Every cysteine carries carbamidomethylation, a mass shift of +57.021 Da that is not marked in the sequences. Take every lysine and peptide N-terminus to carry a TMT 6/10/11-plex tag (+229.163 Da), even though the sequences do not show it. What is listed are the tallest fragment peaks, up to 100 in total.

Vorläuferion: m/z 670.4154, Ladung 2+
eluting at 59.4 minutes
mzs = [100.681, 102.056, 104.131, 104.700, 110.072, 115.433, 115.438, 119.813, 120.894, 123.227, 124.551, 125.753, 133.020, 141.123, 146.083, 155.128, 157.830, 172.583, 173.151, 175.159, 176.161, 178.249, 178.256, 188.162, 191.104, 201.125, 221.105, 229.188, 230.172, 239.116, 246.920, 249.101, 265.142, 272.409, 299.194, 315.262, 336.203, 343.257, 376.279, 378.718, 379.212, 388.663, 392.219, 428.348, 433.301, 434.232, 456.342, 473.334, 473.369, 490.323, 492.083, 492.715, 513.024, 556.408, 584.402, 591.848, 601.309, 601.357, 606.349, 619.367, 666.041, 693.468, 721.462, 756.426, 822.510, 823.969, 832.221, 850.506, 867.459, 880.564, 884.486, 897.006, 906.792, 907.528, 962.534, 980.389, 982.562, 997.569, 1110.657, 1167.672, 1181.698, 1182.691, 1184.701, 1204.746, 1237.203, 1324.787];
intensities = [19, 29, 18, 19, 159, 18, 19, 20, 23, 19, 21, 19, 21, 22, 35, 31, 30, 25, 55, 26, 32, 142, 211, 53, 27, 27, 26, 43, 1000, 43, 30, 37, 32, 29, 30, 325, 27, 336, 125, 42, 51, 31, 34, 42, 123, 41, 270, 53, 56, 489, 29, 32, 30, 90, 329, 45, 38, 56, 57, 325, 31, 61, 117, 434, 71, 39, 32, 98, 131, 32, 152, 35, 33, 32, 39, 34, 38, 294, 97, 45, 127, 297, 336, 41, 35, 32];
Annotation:
y1 +K	376.279
y2 +G	433.301
y3 +G	490.323
y4 +E	619.367
y5 +H	756.426
y5²⁺	378.718
y6 +Q	884.486
y7 +L	997.569
b1 +I	343.257
b2 +L	456.342
b3 +Q	584.402
b4 +H	721.462
b5 +E	850.506
b6 +G	907.528
y4-H2O	601.357
y6-NH3	867.459
y6-NH3²⁺	434.232
a1	315.262
a2	428.348
a3	556.408
a4	693.468
a5	822.510
int(LQH)	379.212
imm(E)	102.056
imm(H)	110.072
intact tag	230.172
Hits:
1) ILQHEGGK (99%)
Mods: only the fixed ones | Formula: C54[13C]8H104N14[15N]2O16 | Monoisotopic mass: 1338.8025 Da | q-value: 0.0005 | From protein: Metal dependent phosphohydrolase (Dhaf_4405, B8FVK8) | Organism: Desulfitobacterium hafniense | Order not shown by the fragments: none

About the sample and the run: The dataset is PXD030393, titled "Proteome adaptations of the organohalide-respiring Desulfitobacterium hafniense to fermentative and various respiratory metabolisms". Source species: Desulfitobacterium hafniense DCB-2. Peptides were produced with trypsin as the protease. Measured on Orbitrap Fusion Lumos (HCD).